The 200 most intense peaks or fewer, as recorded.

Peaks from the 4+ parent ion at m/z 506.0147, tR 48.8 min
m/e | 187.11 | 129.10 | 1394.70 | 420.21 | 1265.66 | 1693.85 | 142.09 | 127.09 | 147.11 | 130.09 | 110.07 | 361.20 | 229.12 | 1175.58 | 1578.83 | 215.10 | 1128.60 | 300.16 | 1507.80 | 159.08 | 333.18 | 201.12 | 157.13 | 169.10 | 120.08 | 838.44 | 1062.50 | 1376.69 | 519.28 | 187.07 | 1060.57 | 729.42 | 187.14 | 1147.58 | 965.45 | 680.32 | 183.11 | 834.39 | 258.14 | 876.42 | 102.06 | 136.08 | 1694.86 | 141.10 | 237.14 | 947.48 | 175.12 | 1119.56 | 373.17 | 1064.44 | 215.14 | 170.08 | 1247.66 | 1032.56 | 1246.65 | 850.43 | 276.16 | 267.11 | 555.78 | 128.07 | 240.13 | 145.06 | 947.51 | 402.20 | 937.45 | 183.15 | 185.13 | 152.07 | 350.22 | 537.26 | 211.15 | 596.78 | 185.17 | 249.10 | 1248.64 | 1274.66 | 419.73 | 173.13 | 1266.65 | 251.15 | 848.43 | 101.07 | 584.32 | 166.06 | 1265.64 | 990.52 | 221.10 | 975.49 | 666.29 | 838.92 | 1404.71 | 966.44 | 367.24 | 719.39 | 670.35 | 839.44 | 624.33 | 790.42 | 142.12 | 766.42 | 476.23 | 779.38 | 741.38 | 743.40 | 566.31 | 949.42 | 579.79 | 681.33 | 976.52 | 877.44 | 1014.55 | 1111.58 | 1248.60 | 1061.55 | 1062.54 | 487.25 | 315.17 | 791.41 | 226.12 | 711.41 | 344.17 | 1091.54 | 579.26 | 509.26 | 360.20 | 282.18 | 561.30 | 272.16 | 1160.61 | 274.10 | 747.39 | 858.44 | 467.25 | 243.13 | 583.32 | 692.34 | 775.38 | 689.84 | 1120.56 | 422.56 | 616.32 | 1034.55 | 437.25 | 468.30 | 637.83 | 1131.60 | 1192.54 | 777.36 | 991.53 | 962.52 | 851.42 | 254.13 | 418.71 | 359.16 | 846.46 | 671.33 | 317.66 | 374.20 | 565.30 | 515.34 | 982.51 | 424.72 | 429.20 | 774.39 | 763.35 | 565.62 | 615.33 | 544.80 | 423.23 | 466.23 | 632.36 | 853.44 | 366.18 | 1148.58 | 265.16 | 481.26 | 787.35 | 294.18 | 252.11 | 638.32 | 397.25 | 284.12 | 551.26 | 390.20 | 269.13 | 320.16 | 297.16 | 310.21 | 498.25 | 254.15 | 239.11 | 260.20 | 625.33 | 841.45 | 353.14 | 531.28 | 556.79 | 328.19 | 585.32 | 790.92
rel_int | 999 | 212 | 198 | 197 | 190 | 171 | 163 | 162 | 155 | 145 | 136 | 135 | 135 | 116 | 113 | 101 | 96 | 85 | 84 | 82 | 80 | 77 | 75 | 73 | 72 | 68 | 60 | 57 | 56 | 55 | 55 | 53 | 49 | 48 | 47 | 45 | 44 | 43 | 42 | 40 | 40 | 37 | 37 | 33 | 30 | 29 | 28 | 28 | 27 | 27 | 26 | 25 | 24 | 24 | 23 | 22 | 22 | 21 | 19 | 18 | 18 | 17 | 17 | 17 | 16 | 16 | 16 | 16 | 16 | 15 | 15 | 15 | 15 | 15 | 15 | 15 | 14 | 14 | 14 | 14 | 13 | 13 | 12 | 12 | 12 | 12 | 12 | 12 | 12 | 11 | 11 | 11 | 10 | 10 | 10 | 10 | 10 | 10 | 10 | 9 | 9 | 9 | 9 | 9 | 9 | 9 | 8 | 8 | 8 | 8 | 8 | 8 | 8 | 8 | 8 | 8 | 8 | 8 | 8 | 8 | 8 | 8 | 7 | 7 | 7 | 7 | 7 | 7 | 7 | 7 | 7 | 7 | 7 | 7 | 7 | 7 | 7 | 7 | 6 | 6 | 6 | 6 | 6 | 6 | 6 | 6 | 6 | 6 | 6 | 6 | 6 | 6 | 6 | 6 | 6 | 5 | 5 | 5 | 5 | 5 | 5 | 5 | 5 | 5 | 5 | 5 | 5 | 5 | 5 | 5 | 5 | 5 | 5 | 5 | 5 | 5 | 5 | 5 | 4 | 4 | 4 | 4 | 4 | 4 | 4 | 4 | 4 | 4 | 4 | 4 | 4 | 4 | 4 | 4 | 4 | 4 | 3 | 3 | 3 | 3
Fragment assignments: 187.11 (a2) | 129.10 (y1-H2O) | 1394.70 (y12) | 420.21 (y4) | 1265.66 (y11) | 1693.85 (y15) | 147.11 (y1) | 130.09 (y1-NH3) | 110.07 (immonium H) | 229.12 (internal-ID) | 1578.83 (y14) | 215.10 (b2) | 1128.60 (y10) | 300.16 (internal-IDA) | 1507.80 (y13) | 159.08 (internal-DA-CO) | 333.18 (y3) | 201.12 (internal-ID-CO) | 157.13 (internal-AI-CO) | 1376.69 (y12-H2O) | 519.28 (y5) | 187.07 (internal-DA) | 729.42 (y7) | 258.14 (y2-H2O) | 102.06 (immonium E) | 1694.86 (y15 13C) | 373.17 (internal-VSGE) | 215.14 (internal-IE-CO) | 1247.66 (y11-H2O) | 276.16 (y2) | 267.11 (internal-EH) | 145.06 (internal-SG) | 402.20 (y4-H2O) | 183.15 (internal-PL-CO) | 185.13 (internal-AI) | 537.26 (internal-EHNR) | 211.15 (internal-PL) | 249.10 (internal-EH-H2O) | 1248.64 (y11-NH3) | 838.92 (y15-NH3^2) | 624.33 (y11-H2O^2) | 1014.55 (y9) | 1111.58 (y10-NH3) | 315.17 (y3-H2O) | 711.41 (y7-H2O) | 274.10 (internal-SGE) | 243.13 (internal-IE) | 422.56 (y11^3) | 429.20 (internal-DAIE) | 615.33 (y6-NH3) | 632.36 (y6) | 252.11 (internal-HN) | 310.21 (internal-PLV) | 239.11 (internal-EH-CO) | 328.19 (b3)
Assignment: DVIDAIEHNREPLVSGEK, 99%
Elemental formula: C86H141N25O31 | Calculated monoisotopic mass: 2020.0225 Da | Intensity explained: 62% | Cleavages seen: 15 of 17 | From protein: Oxidoreductase (HMPREF9195_00284, A0AA87NU73)

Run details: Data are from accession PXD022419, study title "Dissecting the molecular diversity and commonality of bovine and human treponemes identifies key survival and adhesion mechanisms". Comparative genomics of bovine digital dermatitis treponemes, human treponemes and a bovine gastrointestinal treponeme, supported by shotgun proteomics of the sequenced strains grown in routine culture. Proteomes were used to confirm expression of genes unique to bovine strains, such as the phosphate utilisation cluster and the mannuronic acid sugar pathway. Sample conditions: material: cell pellet. Proteins were proteolysed with trypsin. These spectra were measured on Q Exactive.